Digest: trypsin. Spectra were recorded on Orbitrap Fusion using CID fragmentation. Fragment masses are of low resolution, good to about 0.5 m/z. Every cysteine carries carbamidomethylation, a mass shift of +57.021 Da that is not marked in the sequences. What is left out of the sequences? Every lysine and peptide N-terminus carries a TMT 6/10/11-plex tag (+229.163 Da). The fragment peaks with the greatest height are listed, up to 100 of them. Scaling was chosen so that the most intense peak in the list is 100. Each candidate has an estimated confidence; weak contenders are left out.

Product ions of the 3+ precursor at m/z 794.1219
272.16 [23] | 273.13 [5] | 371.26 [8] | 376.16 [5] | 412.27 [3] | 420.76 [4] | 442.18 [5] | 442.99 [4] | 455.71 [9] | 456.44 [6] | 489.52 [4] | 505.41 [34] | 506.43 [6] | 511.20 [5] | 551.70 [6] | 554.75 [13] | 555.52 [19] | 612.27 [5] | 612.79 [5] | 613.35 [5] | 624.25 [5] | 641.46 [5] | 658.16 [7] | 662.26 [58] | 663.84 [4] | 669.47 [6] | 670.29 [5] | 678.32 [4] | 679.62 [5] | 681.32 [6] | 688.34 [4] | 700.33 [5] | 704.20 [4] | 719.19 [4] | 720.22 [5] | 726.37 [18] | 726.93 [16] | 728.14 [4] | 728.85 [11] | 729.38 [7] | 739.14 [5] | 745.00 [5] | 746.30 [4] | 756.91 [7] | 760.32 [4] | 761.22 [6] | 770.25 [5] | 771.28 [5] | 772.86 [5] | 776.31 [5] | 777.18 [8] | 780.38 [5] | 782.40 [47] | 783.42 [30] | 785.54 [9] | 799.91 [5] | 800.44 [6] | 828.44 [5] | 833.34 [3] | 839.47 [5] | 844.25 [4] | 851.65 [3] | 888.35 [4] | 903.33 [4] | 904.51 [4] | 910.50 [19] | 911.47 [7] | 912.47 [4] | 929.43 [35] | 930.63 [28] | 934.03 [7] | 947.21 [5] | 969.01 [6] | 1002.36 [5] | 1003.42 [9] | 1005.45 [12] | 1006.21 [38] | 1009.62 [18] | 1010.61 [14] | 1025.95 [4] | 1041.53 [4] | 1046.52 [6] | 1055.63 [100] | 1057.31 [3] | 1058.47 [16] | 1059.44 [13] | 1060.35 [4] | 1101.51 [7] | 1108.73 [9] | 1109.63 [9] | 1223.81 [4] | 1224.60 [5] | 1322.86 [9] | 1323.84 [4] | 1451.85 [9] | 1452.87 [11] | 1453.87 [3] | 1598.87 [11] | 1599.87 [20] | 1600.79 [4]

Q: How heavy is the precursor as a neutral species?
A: (m/z − 1.00728) × 3 = 2379.344 Da.

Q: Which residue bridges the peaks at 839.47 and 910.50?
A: Gap: 71.03 | Match: alanine (A) | Residue mass: 71.04

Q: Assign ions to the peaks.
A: y2 = 272.16 | y3 = 371.26 | y7 = 782.40 | y8 = 929.43 | y9 = 1058.47 | b4 = 669.47 | b6 = 839.47 | b7 = 910.50 | b7^2 = 455.71 | b8 = 1009.62 | b8^2 = 505.41 | b9 = 1108.73 | b9^2 = 554.75 | b10 = 1223.81 | b11 = 1322.86 | b11^2 = 662.26 | b12 = 1451.85 | b12^2 = 726.37 | b13 = 1598.87 | b17^2 = 1005.45 | y7 M+1 = 783.42 | b8 M+1 = 1010.61 | y9 M+1 = 1059.44 | b11 M+1 = 1323.84

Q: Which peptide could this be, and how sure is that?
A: IVQVIGAVVDVEFPQDAVPR [99%]